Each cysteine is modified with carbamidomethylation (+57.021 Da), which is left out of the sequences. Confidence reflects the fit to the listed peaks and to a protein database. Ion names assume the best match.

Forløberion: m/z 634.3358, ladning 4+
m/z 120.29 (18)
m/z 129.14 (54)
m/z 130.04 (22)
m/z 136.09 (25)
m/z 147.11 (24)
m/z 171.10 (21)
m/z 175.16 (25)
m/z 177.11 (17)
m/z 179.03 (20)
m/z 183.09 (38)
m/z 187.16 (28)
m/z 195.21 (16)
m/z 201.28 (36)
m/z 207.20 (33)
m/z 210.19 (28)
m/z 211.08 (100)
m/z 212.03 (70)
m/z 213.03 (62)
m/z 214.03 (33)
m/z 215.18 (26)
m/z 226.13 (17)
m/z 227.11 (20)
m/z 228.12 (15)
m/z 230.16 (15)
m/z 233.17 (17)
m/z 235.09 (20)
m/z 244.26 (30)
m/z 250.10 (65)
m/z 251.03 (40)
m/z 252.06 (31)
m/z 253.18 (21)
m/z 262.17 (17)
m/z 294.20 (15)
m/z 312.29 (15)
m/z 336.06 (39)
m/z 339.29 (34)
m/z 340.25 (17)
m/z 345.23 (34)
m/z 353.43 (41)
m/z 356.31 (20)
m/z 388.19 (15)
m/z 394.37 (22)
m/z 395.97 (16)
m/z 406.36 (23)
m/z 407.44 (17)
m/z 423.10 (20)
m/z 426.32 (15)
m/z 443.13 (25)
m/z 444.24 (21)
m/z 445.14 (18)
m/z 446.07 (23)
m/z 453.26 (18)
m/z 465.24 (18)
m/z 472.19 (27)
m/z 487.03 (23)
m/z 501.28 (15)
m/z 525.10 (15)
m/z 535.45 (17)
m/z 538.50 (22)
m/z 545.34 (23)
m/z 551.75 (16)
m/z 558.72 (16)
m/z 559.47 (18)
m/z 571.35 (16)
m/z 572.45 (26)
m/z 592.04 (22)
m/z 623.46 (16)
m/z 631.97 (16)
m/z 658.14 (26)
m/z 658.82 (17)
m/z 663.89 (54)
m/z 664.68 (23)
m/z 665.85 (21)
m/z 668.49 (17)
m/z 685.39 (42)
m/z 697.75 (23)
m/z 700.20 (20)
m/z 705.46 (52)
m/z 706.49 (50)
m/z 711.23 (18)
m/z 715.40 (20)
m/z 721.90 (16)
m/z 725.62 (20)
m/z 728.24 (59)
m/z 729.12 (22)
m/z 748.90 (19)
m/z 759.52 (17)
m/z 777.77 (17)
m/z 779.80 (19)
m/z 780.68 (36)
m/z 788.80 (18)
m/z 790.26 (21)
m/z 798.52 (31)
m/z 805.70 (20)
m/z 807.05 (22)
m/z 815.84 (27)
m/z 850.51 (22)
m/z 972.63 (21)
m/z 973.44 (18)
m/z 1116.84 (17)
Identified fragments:
  147.11 y1 +K
  705.46 y6
  353.43 y6^2+
  972.63 y9 +PGI
  663.89 y13^2+
  728.24 y15^2+ +GA
  777.77 y16^2+ +V
  235.09 b2 +SF
  336.06 b3 +T
  129.14 y1-H2O
  230.16 y2-H2O
  207.20 a2
Peptide matches:
  SFTLASSETGVGAPISGPGIPGRFTK: 0.90
Elemental formula: C113H180N30O36
Mass error: -1.4 ppm
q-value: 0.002
Protein match: Chitinase-3-like protein 1 (CHI3L1, P36222)
Position in protein: 264-289
Species: Homo sapiens

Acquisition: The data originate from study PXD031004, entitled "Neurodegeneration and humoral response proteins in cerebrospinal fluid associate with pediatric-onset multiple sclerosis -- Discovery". The sample comes from Homo sapiens. Sample conditions: material: cerebrospinal fluid; time: first demyelinating attack. Enzyme: trypsin. Tandem mass spectra were obtained on Orbitrap Fusion. Fragment masses are of low resolution, good to about 0.5 m/z.